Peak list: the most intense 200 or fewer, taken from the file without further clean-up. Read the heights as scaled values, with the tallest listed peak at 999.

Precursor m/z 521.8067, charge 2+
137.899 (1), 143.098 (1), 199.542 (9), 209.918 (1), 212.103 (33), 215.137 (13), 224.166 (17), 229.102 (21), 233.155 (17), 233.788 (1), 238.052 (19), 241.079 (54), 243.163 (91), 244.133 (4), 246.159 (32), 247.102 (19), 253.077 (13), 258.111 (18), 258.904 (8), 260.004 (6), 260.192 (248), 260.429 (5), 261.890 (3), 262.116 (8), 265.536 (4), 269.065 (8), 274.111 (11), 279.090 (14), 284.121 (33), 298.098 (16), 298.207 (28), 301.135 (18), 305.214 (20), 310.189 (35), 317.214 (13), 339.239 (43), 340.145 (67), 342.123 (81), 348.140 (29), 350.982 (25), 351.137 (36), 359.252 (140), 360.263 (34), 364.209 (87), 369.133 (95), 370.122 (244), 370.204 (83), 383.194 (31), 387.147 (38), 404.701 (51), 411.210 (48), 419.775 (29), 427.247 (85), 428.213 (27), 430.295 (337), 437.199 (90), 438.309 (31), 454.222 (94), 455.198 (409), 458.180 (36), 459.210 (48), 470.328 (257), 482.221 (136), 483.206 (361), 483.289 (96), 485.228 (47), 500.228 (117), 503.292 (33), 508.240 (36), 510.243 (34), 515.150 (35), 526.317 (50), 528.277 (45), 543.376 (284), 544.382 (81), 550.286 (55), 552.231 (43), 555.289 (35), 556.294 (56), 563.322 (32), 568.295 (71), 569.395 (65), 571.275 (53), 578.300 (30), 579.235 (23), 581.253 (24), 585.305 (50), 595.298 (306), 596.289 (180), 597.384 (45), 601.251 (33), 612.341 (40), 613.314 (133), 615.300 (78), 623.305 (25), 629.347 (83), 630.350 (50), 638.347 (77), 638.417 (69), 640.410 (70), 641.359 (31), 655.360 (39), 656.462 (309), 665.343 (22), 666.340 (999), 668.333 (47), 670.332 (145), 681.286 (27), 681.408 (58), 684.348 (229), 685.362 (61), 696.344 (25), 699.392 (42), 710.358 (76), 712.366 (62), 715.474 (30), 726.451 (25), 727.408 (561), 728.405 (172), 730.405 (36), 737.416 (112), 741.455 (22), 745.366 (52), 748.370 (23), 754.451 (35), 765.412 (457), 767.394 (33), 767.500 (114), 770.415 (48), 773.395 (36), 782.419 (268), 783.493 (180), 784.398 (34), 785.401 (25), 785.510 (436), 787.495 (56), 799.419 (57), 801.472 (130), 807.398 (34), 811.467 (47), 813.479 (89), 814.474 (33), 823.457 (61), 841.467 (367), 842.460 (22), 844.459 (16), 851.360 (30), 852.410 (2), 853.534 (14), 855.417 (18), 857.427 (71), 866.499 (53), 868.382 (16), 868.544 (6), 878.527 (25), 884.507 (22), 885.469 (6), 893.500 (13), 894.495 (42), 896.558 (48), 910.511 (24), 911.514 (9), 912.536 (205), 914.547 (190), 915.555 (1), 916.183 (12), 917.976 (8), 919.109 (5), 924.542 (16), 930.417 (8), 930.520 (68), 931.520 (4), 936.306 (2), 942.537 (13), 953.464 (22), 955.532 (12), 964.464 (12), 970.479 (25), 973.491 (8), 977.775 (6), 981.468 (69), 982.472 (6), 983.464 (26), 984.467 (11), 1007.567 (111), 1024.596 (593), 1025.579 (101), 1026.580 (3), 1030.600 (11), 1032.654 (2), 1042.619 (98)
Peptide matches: {"QEELIAVKL": "99%"}
Mods: none | Chemical formula: C47H83N11O15 | Theoretical neutral mass: 1041.6070 Da | Matched intensity: 41% | Cleavages seen: 7 of 8 | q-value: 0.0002 | Source protein: Ecotropic viral integration site 5 protein homolog (EVI5, O60447) | Measured neutral mass: 1041.599 Da | Residues whose order the peaks leave open: K8-L9
Peak assignments:
241.079: b2-17
243.163: y2-17
258.111: b2
260.192: y2
298.207: internal LIA
359.252: y3
369.133: b3-18
370.122: b3-17
387.147: b3
427.247: internal ELIA
430.295: y4
482.221: b4-18
483.206: b4-17
500.228: b4
543.376: y5
544.382: y5 isotope
595.298: b5-18
596.289: b5-17
613.314: b5
656.462: y6
666.340: b6-18
684.348: b6
685.362: b6 isotope
765.412: b7-18
767.500: y7-18
785.510: y7
893.500: b8-18
894.495: b8-17
914.547: y8
915.555: y8 isotope

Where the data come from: The analysed material came from Homo sapiens. Conditions of this sample: material: pleural effusion cells; clinical group: epithelioid malignant pleural mesothelioma; extract: HLA class I peptides (W6/32 immunoprecipitation). Digestion: none; peptides measured without protease treatment. Instrument of acquisition: Bruker Daltonics timsTOF series.